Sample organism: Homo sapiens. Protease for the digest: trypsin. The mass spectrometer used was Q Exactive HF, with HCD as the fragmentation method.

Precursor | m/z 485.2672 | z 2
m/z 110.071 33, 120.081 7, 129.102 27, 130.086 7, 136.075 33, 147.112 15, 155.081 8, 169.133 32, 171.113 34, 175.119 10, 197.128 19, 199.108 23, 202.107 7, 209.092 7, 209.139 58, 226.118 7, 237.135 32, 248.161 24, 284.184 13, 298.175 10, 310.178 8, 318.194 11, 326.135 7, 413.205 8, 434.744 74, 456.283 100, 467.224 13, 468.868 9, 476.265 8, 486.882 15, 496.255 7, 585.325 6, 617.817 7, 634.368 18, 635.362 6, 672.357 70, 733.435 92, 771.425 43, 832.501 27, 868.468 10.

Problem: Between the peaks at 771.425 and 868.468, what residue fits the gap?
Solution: The gap equals 97.043 and corresponds to proline (P), which has a residue mass of 97.053.

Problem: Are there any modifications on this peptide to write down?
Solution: Modifications to report: none.

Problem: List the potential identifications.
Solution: TPTPPEVTK [98%]

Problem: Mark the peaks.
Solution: y1-H2O+ (129.10), y1-NH3+ (130.09), y1+ (147.11), a2+ (171.11), b2+ (199.11), y2+ (248.16), y8++ (434.74), y4+ (476.27), y7+ (771.43), y8+ (868.47)